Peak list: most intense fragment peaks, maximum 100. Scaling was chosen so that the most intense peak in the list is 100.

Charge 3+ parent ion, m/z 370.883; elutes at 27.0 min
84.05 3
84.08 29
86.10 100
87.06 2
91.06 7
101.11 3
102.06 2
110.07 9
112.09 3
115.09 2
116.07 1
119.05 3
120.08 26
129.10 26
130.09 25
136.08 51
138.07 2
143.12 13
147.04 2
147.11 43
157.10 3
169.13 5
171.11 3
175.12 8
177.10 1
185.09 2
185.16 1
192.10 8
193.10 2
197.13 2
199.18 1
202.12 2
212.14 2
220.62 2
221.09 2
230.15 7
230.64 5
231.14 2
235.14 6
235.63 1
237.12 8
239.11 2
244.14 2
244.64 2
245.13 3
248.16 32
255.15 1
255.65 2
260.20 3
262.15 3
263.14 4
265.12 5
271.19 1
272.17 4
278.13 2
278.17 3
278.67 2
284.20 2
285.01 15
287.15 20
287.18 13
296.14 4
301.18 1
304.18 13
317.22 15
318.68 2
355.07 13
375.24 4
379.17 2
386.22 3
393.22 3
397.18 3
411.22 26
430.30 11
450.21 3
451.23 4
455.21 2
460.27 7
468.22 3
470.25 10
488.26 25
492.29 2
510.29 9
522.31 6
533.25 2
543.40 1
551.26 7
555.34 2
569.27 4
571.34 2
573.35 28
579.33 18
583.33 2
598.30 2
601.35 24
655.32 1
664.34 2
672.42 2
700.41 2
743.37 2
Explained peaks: y1 147.11; y2 248.16; y3 411.22; y4 510.29; y4(2+) 255.65; b2 304.18; b4 488.26; b4(2+) 244.64; b5 601.35; b5(2+) 301.18; b6 700.41; y1-H2O 129.10; y1-NH3 130.09; y2-H2O 230.15; y2-NH3 231.14; y2-NH3(2+) 116.07; y4-H2O 492.29; b2-NH3 287.15; b4-H2O 470.25; b4-H2O(2+) 235.63; b5-H2O 583.33; a4 460.27; a5 573.35; a6 672.42; PS-CO internal 157.10; PS internal 185.09; VY-CO internal 235.14; YT-CO internal 237.12; VY internal 263.14; YT internal 265.12; immonium K-NH3 84.08; immonium L/I 86.10; immonium K 101.11; immonium R-NH3 112.09; immonium F 120.08; immonium Y 136.08
Proposed peptide: FRPSLVYTK (prob. 99%)
PTMs: none; Elemental formula: C53H83N13O13; Monoisotopic mass: 1109.6233 Da; Intensity explained: 68%; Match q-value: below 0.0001; Order not shown by the fragments: F1-R2, P3-S4

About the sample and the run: The protease here was trypsin. Tandem mass spectra were obtained by HCD.